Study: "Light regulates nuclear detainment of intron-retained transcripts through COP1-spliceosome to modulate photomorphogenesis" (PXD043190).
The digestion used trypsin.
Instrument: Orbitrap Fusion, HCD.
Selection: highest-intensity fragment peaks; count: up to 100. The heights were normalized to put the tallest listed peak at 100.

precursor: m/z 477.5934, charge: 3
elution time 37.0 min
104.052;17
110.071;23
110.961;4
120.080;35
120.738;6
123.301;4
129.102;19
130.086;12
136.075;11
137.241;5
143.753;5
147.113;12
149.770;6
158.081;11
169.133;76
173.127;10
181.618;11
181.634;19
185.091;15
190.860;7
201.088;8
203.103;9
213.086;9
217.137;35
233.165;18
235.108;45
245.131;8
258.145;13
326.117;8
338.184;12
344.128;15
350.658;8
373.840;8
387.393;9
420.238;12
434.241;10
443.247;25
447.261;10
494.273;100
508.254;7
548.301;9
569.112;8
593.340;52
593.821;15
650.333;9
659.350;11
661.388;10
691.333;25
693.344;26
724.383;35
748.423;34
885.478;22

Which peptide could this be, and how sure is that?
LMTTVHSITATQK
Confidence: 0.99
Other possibilities: none found

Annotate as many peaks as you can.
217.137: a2
748.423: y7
443.247: y8(2+)
110.071: immonium H
885.478: y8
129.102: y1-H2O
104.052: immonium M
593.821: y11(2+)
258.145: y2-NH3
147.113: y1
338.184: TVH internal
130.086: y1-NH3
659.350: y12(2+)
661.388: y6
434.241: y8-H2O(2+)
447.261: y4
650.333: y12-H2O(2+)
548.301: y5
245.131: b2

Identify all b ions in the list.
b2.

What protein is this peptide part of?
Glyceraldehyde-3-phosphate dehydrogenase GAPC2, cytosolic (GAPC2, Q9FX54), residues 178 to 190; the same sequence is also encoded elsewhere (other genes: 6).

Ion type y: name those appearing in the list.
y1, y4, y5, y6, y7, y8, y11 and y12.